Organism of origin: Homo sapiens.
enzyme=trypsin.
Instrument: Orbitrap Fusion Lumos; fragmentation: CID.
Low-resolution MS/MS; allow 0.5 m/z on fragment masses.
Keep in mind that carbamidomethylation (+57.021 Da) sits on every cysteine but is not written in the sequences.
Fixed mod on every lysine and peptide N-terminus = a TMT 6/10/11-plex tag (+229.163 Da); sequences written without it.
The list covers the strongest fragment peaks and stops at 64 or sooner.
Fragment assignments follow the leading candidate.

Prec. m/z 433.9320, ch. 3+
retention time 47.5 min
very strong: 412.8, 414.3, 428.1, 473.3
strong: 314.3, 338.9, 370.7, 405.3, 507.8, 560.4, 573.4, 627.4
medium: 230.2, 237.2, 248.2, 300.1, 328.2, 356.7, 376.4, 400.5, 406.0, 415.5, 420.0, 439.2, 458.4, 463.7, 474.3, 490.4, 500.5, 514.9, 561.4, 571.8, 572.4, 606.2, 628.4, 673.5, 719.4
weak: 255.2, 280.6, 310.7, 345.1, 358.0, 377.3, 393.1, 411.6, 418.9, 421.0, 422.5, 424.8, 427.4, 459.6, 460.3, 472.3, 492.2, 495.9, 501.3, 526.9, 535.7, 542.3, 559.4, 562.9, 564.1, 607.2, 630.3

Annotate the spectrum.
- 376.4: y1 +K
- 473.3: y2 +P
- 237.2: y2^2
- 560.4: y3 +S
- 673.5: y4 +L
- 490.4: b2 +YP
- 627.4: b3 +H
- 314.3: b3^2
- 370.7: b4^2 +L
- 414.3: b5^2 +S
- 405.3: b5-H2O^2
- 428.1: p-H2O^3
- 377.3: y1 13C
- 474.3: y2 13C
- 561.4: y3 13C
- 628.4: b3 13C

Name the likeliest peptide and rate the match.
YPHLSPK - 0.99

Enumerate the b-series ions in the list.
b2, b3, b4 and b5.